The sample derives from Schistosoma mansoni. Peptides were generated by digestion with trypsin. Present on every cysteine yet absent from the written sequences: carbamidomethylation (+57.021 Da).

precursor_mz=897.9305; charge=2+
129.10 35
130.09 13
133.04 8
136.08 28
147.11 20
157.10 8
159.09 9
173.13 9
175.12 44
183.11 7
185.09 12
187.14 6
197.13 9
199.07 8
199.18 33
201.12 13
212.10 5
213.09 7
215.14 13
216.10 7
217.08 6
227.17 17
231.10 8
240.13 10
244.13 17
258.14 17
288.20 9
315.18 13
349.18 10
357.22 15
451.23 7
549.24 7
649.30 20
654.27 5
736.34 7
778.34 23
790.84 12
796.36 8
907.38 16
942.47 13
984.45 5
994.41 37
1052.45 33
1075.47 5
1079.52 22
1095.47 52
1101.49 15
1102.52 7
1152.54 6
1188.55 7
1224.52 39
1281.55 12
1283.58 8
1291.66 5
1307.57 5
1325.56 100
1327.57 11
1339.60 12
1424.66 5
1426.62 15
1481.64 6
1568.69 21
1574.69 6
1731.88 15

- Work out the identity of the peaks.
  - 1325.56: y11
- 1095.47: y9
- 175.12: y1
- 1224.52: y10
- 994.41: y8
- 129.10: int(GV-CO)
- 199.18: a2
- 778.34: y6
- 1568.69: y14
- 649.30: y5
- 244.13: int(SGV)
- 258.14: int(LSG)
- 227.17: b2
- 907.38: y7
- 357.22: int(LSGV)
- 201.12: int(LS)
- 349.18: y3
- 240.13: int(LSG-H2O)
- 173.13: int(LS-CO)
- 159.09: imm W
- 199.07: int(SE-H2O)
- 157.10: int(GV)
- 231.10: int(TE)
- 213.09: int(TE-H2O)
- 183.11: int(LS-H2O)
- 1481.64: y13
- 217.08: int(SE)
- 1307.57: y11-H2O
- 654.27: y11-H2O²⁺

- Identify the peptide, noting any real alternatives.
  LLSGVTETSEENWSSR
Confidence: 99%

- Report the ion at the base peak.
  The identity of the m/z 1325.56 peak is y11: the last 11 residues (TETSEENWSSR), charge 1+.

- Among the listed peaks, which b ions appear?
  b2.

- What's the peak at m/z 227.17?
  Identity of m/z 227.17: b2 - the first 2 residues (LL), charge 1+.

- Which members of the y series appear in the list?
  y1, y3, y5, y6, y7, y8, y9, y10, y11, y13 and y14.